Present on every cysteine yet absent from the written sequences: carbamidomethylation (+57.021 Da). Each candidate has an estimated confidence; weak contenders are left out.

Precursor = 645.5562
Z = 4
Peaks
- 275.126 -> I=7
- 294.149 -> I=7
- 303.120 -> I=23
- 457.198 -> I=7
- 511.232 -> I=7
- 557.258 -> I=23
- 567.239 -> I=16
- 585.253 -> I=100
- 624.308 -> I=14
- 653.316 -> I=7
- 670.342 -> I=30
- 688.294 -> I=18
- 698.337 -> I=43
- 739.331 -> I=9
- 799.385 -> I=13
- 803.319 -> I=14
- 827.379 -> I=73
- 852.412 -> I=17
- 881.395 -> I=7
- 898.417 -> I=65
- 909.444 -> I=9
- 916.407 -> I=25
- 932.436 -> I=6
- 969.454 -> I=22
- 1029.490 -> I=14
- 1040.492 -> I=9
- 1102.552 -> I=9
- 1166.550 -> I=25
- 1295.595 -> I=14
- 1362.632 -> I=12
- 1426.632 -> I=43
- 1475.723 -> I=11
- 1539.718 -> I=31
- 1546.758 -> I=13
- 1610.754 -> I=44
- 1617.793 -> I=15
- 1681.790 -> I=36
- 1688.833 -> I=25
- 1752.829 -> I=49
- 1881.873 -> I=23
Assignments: 585.253: b5+ | 827.379: b7+ | 898.417: b8+ | 1752.829: y16+ | 1610.754: y14+ | 698.337: b6+ | 1426.632: y12+ | 1681.790: y15+ | 1539.718: y13+ | 670.342: a6+ | 916.407: y8+ | 1166.550: y10+ | 1688.833: y16-CH4SO+ | 303.120: b2+ | 557.258: a5+ | 1881.873: y17+ | 969.454: b9+ | 688.294: y6+ | 852.412: y8-CH4SO+ | 567.239: b5-H2O+ | 1617.793: y15-CH4SO+ | 803.319: y7+ | 1295.595: y11+ | 1029.490: y9+ | 799.385: a7+ | 1546.758: y14-CH4SO+ | 1362.632: y12-CH4SO+ | 1475.723: y13-CH4SO+ | 1040.492: b10+ | 1102.552: y10-CH4SO+ | 739.331: y7-CH4SO+ | 511.232: int(IMEH) | 881.395: b8-NH3+ | 294.149: y2+ | 457.198: b4+ | 275.126: a2+ | 932.436: y17-H2O++
ID: [Formyl]-HHPGQIEAAAIMEHILDGSSYM[Oxidation]K - probable, 90%
Molecular formula: C111H171N31O36S2; Mass error: +0.5 ppm; Intensity explained: 97%; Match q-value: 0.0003

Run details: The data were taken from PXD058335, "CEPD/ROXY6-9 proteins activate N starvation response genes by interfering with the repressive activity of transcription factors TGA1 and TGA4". The analysed material came from Arabidopsis thaliana. Sample conditions: strain: Col-0; material: root; treatment: biotin 150 µM, 1 h; extract: streptavidin pull-down of biotinylated proteins. The digesting enzyme was trypsin. For these measurements the instrument was Q Exactive HF. Fragments with a clear isotope pattern were recalculated as singly charged ions.